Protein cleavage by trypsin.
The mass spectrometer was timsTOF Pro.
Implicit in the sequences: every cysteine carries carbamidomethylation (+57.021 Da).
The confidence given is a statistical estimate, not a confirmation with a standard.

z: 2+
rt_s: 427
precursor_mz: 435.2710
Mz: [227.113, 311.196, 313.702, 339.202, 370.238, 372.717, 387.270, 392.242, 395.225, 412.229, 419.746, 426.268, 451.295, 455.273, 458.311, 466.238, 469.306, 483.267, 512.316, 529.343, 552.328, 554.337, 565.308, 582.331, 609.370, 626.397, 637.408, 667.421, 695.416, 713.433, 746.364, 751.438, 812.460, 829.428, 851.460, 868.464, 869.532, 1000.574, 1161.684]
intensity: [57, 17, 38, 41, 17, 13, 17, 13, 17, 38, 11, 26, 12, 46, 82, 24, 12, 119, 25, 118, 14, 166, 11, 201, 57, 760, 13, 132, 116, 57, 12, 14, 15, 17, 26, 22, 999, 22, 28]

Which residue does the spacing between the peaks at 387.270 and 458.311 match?
Gap of 71.041 observed, consistent with residue mass 71.037 for alanine (A).

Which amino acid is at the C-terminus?
R = arginine.

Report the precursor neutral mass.
Result 868.527 Da; calc: (m/z − 1.00728) × 2.

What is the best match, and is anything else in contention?
SRPAAVLR - near certain, 99%

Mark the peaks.
227.113 → b2-NH3
313.702 → y6++
339.202 → b7-H2O++
387.270 → y3
412.229 → b4
426.268 → precursor-H2O++
455.273 → a5
458.311 → y4
466.238 → b5-NH3
483.267 → b5
512.316 → y5-NH3
529.343 → y5
554.337 → a6
565.308 → b6-NH3
582.331 → b6
609.370 → y6-NH3
626.397 → y6
667.421 → a7
695.416 → b7
869.532 → precursor

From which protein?
Cell adhesion molecule 4 (Cadm4, Q8R464), residues 150 to 157.

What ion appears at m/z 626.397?
m/z 626.397, ion y6, the last 6 residues (PAAVLR), charge 1+.

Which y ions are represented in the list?
y3, y4, y5 and y6.

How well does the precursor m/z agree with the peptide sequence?
Using the theoretical m/z of 435.2694, one obtains an error of +3.6 ppm.